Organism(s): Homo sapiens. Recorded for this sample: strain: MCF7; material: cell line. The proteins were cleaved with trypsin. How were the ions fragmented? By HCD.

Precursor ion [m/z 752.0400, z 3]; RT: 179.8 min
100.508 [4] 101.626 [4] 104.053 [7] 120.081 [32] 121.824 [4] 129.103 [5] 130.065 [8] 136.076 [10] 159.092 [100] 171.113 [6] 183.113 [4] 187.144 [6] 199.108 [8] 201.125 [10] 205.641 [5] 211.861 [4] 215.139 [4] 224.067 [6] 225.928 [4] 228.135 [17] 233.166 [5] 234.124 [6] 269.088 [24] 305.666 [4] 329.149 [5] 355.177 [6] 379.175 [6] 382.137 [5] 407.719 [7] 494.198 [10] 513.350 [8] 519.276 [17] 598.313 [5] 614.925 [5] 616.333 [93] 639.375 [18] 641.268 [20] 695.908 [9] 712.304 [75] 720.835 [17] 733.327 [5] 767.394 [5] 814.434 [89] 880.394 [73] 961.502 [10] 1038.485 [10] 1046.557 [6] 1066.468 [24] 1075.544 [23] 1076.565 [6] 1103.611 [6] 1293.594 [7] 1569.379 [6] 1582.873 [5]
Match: [Acetyl]-AQHDFAPAWLNFPTPPSSTK
Confidence: 99%
Elemental formula: C105H148N26O30; Calculated monoisotopic mass: 2253.0855 Da; Precursor mass error: +5.6 ppm; Share of listed intensity explained: 76%
Assigned peaks: 120.081 Imm-F, 129.103 y1-18, 159.092 y3-18^2+, 171.113 int. PT-28, 199.108 int. PT, 228.135 int. LN, 355.177 int. PAW, 379.175 b3, 407.719 y8^2+, 494.198 b4, 519.276 y5, 598.313 y6-18, 616.333 y6, 641.268 b5, 712.304 b6, 720.835 b12^2+, 814.434 y8, 880.394 b8, 961.502 y9, 1038.485 a9, 1066.468 b9, 1075.544 y10, 1293.594 b11